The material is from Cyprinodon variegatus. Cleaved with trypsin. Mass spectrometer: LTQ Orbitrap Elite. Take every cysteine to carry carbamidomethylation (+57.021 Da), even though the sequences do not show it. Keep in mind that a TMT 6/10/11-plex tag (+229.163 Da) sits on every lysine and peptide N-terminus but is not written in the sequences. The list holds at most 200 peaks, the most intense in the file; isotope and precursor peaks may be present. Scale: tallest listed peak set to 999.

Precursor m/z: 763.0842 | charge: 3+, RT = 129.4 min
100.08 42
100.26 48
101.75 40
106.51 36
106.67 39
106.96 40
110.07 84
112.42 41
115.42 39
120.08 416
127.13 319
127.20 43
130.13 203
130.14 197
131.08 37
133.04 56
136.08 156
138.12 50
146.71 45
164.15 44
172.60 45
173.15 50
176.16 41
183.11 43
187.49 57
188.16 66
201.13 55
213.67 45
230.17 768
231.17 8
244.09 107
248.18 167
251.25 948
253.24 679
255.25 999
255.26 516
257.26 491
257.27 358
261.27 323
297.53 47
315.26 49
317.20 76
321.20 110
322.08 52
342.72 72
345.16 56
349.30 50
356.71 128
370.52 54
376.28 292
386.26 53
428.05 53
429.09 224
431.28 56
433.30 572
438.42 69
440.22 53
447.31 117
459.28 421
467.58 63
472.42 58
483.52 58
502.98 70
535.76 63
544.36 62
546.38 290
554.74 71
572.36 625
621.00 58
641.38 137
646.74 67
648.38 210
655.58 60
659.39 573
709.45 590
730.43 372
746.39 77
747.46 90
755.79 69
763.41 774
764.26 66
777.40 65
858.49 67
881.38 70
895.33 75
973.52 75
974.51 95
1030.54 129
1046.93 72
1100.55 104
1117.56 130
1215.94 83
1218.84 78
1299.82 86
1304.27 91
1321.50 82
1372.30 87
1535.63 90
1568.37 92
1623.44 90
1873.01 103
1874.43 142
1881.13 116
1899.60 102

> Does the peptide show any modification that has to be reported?
No reportable modification.

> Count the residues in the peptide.
Length: 19 residues.

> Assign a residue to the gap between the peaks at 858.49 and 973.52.
Delta = 115.03; match: aspartate (D) (residue mass 115.03).

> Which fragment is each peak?
376.28 y1, 433.30 y2, 546.38 y3, 709.45 y4, 317.20 b1, 459.28 b3, 572.36 b4, 659.39 b5, 730.43 b6, 858.49 b7, 973.52 b8, 1030.54 b9, 1117.56 b10, 641.38 b5-H2O, 1100.55 b10-NH3, 431.28 a3, 544.36 a4, 120.08 F immonium, 136.08 Y immonium, 230.17 tag ion, 127.13 tag reporter, 130.13 tag reporter, 130.14 tag reporter, 231.17 tag ion M+1

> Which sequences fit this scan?
SAALSAQDGSFGGTVYLGK 99%

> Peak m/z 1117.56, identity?
For m/z 1117.56, the assignment is b10: the first 10 residues (SAALSAQDGS), charge 1+.

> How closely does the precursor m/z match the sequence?
Using the theoretical m/z of 763.0827, one obtains an error of +2.0 ppm.

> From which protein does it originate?
Signal recognition particle receptor subunit beta (A0A3Q2CDM0), residues 205 to 223.